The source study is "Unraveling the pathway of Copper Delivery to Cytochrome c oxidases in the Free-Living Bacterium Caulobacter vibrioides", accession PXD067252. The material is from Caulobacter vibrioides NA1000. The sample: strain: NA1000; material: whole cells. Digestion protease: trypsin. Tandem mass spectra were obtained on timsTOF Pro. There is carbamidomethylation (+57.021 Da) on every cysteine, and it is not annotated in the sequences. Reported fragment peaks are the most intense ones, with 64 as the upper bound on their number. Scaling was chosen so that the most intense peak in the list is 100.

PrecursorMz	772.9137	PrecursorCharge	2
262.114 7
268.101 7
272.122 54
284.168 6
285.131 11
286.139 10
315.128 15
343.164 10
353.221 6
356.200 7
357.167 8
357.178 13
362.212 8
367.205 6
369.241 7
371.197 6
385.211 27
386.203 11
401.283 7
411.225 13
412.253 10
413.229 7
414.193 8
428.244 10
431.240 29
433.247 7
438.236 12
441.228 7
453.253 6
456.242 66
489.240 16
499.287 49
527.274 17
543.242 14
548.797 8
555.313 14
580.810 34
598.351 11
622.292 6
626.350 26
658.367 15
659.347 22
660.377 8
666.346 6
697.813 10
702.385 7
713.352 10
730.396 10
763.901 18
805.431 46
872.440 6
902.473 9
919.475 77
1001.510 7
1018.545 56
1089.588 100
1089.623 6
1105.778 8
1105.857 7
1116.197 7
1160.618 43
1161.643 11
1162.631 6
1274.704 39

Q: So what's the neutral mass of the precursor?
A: 1543.813 Da = 2 × (m/z − 1.00728).

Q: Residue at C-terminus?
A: Lysine, written K.

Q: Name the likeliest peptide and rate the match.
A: DGVLAAVNFNIFHK
Chance of being right: 99%

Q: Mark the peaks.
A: 284.17 [y2]; 431.24 [y3]; 658.37 [y5]; 805.43 [y6]; 919.48 [y7]; 1018.55 [y8]; 1089.59 [y9]; 1160.62 [y10]; 580.81 [y10^2+]; 272.12 [b3]; 385.21 [b4]; 456.24 [b5]; 527.27 [b6]; 626.35 [b7]; 1001.51 [b10]; 413.23 [y3-H2O]; 367.21 [b4-H2O]; 438.24 [b5-H2O]; 499.29 [a6]; 598.35 [a7]; 763.90 [precursor-H2O^2+]; 489.24 [NFNI internal]